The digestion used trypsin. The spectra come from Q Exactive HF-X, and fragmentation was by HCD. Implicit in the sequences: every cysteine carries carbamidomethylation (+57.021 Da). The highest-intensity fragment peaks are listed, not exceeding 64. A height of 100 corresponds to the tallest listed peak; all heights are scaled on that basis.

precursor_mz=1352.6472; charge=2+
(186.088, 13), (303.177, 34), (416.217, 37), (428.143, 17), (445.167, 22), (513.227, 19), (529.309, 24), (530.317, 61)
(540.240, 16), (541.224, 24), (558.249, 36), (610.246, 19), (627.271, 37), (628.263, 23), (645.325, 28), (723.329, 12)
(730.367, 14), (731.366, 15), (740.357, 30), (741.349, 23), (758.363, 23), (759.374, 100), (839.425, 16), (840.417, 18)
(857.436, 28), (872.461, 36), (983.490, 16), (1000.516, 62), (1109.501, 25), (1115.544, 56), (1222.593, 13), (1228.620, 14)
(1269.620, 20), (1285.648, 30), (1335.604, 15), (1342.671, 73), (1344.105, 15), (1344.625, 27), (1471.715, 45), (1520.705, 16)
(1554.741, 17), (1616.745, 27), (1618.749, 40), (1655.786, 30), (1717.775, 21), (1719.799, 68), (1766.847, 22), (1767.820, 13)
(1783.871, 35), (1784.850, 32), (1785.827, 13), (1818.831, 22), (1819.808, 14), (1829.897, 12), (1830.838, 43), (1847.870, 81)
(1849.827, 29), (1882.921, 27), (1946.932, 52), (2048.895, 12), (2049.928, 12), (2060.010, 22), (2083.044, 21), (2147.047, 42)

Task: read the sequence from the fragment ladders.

Precursor neutral mass is 2703.280 Da (m/z 1352.6472, charge state 2+).

y ladder (C-terminus first), start = water + proton (19.018):
y2 303.177: +284.159 = a gap, perhaps Q + R
y ion 645.325: +342.148 = a stretch of undetermined residues
y ion 759.374: +114.049 = N
y ion 872.461: +113.087 = L/I
y ion 1000.516: +128.055 = Q
y ion 1115.544: +115.028 = D
y ion 1228.620: +113.076 = L/I
y ion 1285.648: +57.028 = G
y ion 1342.671: +57.023 = G
y ion 1471.715: +129.044 = E
y ion 1618.749: +147.034 = M(+15.99)
y ion 1719.799: +101.050 = T
y ion 1847.870: +128.071 = Q
y ion 1946.932: +99.062 = V
y ion 2060.010: +113.078 = L/I
y ion 2147.047: +87.037 = S
Subtract the last y ion from the whole peptide (MH+): 557.24 = a stretch of undetermined residues

With a proton (1.007) as the starting point, the b ladder from the N-terminus reads:
b2 186.088: +185.081 = a gap, perhaps A + N, or G + Q
b ion 445.167: +259.079 = a stretch of undetermined residues
b ion 558.249: +113.082 = L/I
b ion 758.363: +200.114 = a gap, perhaps L/I + S, or T + V
b ion 857.436: +99.073 = V

These singly charged ions give only part of the sequence: (185.081 Da)(259.079 Da)LSLVQTM[+15.9949]EGGLDQLN(342.148 Da)(284.159 Da). I and L are not distinguished.

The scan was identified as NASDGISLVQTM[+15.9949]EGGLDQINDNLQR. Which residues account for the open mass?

NA weighs 185.080, for the gap of 185.081.
SDG weighs 259.080, for the gap of 259.079.
DNL weighs 342.154, for the gap of 342.148.
QR weighs 284.160, for the gap of 284.159.
Its calculated mass is 2703.277 Da, and the precursor gives 2703.280.

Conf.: 99%
Peak identities: b2+ = 186.088, y2+ = 303.177, b5-NH3+ = 428.143, b5+ = 445.167, b6-H2O+ = 540.240, b6-NH3+ = 541.224, b6+ = 558.249, b7-H2O+ = 627.271, b7-NH3+ = 628.263, y5+ = 645.325, b8-H2O+ = 740.357, b8-NH3+ = 741.349, b8+ = 758.363, y6+ = 759.374, b9-H2O+ = 839.425, b9-NH3+ = 840.417, b9+ = 857.436, y7+ = 872.461, y8-NH3+ = 983.490, y8+ = 1000.516, y9+ = 1115.544, y10+ = 1228.620, y11+ = 1285.648, y12+ = 1342.671, y13+ = 1471.715, y14-CH4SO+ = 1554.741, y14+ = 1618.749, y15+ = 1719.799, y16-NH3+ = 1830.838, y16+ = 1847.870, y17-CH4SO+ = 1882.921, y17+ = 1946.932, y18+ = 2060.010, y19-CH4SO+ = 2083.044, y19+ = 2147.047